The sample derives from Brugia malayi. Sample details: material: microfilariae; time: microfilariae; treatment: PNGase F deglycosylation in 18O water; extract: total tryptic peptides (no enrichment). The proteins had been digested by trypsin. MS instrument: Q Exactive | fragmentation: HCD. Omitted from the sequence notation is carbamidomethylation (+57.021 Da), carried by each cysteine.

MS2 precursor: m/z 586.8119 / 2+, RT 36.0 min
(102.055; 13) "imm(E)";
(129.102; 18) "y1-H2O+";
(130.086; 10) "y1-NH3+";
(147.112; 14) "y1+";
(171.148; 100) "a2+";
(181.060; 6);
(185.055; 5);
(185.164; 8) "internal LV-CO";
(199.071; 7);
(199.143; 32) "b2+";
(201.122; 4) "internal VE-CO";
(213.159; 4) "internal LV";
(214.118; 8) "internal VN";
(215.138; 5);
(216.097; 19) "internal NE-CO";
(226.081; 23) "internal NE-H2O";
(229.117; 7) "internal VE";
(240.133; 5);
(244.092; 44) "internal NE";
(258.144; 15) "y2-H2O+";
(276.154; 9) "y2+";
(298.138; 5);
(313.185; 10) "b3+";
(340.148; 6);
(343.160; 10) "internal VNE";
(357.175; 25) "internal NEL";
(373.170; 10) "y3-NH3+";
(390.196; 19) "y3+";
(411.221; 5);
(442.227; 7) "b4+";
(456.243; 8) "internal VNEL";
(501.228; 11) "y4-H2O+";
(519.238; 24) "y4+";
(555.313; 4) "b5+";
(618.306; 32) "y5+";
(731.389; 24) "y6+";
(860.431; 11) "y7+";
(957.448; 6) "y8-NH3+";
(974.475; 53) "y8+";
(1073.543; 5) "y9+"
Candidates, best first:
1. VVNELVENEK, very strong, 99%
Mods: none
Molecular formula: C50H85N13O19
Intensity explained: 93%
Backbone bonds with an ion: 9 of 9
Order not shown by the fragments: none